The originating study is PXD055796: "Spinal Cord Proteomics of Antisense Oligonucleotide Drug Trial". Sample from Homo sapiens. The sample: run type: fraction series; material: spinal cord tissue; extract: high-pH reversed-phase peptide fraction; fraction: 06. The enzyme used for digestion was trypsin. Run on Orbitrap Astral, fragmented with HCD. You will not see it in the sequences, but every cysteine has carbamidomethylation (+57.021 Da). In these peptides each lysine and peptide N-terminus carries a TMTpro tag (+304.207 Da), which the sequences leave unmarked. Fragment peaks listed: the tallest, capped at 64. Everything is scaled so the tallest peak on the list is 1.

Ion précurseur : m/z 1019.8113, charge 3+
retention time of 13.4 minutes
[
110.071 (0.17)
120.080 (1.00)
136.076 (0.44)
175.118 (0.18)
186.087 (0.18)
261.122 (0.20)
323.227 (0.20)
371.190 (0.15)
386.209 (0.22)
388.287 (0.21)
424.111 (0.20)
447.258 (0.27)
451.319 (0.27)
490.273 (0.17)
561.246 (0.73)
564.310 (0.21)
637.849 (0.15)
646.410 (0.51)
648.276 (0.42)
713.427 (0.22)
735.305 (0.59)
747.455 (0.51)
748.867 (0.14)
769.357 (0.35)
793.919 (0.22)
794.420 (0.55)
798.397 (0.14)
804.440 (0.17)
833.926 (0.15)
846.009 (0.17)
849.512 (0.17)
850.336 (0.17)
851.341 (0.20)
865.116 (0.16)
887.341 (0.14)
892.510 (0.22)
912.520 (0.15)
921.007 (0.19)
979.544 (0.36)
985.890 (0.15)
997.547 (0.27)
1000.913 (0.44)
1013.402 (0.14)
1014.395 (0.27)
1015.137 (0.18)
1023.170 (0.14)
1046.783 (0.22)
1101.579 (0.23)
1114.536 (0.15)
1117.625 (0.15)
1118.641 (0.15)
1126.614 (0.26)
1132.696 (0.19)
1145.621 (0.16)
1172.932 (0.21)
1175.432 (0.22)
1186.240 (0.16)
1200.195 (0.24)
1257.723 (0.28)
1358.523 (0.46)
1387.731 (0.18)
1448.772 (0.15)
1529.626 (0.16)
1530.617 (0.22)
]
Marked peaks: 175.118 y1 +R, 561.246 y4 +PCE, 648.276 y5 +S, 735.305 y6 +S, 850.336 y7 +D, 1013.402 y8 +Y, 1358.523 y11 +GQC, 646.410 b3 +LDL, 747.455 b4 +T, 997.547 b6 +YS, 1257.723 b8 +FL, 892.510 b5-H2O, 979.544 b6-H2O, 1126.614 b7-H2O, 186.087 int. QG, 120.080 imm. F, 136.076 imm. Y
Top hit: LDLTYSFLGSQGIGQCYDSSPCER
Confidence in the match: strong
Alternative assignments: nothing close
Mass error: -1.9 ppm
Protein: Basement membrane-specific heparan sulfate proteoglycan core protein (HSPG2, P98160)
Position in protein: 4087-4110
Taxon: Homo sapiens
Neutral mass: 3056.412 Da